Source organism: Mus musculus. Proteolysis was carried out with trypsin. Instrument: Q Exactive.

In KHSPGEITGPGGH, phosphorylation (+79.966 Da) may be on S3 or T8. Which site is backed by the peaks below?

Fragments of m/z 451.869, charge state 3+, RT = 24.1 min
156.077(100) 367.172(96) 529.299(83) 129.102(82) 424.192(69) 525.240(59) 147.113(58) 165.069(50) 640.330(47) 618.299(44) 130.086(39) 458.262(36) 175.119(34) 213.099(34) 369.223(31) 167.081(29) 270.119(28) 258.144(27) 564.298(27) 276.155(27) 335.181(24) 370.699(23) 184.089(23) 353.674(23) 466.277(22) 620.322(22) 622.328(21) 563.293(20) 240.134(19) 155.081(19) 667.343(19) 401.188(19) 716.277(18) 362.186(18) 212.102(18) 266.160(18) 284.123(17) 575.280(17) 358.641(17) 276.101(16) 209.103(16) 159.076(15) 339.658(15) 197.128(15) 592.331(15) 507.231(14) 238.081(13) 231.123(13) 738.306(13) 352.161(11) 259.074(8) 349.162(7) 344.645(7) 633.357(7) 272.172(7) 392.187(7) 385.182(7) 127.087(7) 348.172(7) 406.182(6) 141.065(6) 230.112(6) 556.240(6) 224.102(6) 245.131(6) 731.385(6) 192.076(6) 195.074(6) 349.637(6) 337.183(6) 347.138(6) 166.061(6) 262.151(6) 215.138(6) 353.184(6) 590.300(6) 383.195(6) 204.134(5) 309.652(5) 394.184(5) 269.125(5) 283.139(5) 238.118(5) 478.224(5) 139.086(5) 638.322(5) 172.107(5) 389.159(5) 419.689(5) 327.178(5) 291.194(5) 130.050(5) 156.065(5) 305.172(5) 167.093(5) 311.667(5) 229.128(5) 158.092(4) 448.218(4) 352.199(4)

The modification lies on S3, hence KHS[Phospho]PGEITGPGGH. The assignment to S3 agrees with b6++ at 358.641, y6 at 525.240 and b6 at 716.277, while the assignment to T8 does not.

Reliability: high
Matched peaks: y1 = 156.077; y4++ = 184.089; internal GPG = 212.102; y2 = 213.099; b5-H3PO4++ = 245.131; b2 = 266.160; internal GPGG = 269.125; y3 = 270.119; internal PGE = 284.123; b6-H3PO4++ = 309.652; b3-H3PO4 = 335.181; y4-H2O = 349.162; b6-H2O++ = 349.637; b6++ = 358.641; y4 = 367.172; b7-H2O++ = 406.182; y5 = 424.192; y6-H2O = 507.231; y6 = 525.240; b6-H3PO4 = 618.299; y7 = 638.322; b6 = 716.277; b7-H3PO4 = 731.385